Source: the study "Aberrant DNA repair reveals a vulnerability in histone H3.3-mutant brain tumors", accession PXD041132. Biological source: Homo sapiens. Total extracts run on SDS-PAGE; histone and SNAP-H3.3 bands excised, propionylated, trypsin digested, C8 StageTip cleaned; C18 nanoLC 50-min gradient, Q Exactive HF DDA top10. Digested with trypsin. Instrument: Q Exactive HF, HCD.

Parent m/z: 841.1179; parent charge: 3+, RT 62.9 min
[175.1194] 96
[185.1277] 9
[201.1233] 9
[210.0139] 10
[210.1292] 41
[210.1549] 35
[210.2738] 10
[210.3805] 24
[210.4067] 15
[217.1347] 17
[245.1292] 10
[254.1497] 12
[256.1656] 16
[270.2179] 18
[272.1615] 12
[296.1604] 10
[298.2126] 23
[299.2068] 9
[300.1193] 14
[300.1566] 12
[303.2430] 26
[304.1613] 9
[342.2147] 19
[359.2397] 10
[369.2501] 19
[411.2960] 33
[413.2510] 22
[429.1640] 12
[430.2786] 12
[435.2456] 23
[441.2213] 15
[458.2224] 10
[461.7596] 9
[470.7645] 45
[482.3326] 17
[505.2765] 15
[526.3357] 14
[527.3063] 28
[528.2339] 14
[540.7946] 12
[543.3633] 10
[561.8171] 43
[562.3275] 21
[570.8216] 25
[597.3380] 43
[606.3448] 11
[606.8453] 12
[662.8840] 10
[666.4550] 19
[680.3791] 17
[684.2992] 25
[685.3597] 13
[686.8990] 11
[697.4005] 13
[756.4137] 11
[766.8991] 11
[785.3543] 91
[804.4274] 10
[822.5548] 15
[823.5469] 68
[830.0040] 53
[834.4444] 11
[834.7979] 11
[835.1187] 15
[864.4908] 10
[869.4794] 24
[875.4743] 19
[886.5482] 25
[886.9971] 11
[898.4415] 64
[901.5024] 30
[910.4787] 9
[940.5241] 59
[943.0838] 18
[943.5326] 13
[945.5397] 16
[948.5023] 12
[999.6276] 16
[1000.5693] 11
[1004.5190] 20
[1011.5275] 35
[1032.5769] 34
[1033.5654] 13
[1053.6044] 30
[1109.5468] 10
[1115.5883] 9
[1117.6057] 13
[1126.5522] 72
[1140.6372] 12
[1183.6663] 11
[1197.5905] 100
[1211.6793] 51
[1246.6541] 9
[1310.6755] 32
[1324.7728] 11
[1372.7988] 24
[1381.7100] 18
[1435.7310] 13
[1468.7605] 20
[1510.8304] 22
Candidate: SALRQEK[Propionyl]ALSAIADLLTNEHER
Reliability: 90%
Not ruled out: none close
PTMs: propionylation on K7 | Molecular formula: C107H181N33O37 | Cleavages seen: 16 of 21 | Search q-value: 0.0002 | Precursor neutral mass: 2520.332 Da | Residues the ladder does not order: S1-L3, R4-E6, N18-E19
Annotated peaks: y1+ +R = 175.1194 | y2+ +E = 304.1613 | y3+ +H = 441.2213 | y5+ +NE = 684.2992 | y6+ +T = 785.3543 | y7+ +L = 898.4415 | y8+ +L = 1011.5275 | y9+ +D = 1126.5522 | y10+ +A = 1197.5905 | y11+ +I = 1310.6755 | y12+ +A = 1381.7100 | y13+ +S = 1468.7605 | b3+ +SAL = 272.1615 | b6+ +RQE = 685.3597 | b7+ +K[Propionyl] = 869.4794 | b7++ = 435.2456 | b8+ +A = 940.5241 | b8++ = 470.7645 | b9+ +L = 1053.6044 | b9++ = 527.3063 | b10+ +S = 1140.6372 | b10++ = 570.8216 | b11+ +A = 1211.6793 | b11++ = 606.3448 | b12+ +I = 1324.7728 | b12++ = 662.8840 | b14+ +AD = 1510.8304 | y16-NH3++ = 910.4787 | b3-H2O+ = 254.1497 | b8-H2O++ = 461.7596 | b10-H2O++ = 561.8171 | b11-H2O++ = 597.3380 | p-H2O+++ = 835.1187 | int. AL = 185.1277 | int. LS = 201.1233 | int. K[Propionyl]A = 256.1656 | int. IAD = 300.1566 | int. K[Propionyl]AL = 369.2501 | int. LTNE = 458.2224 | b11++ isotope = 606.8453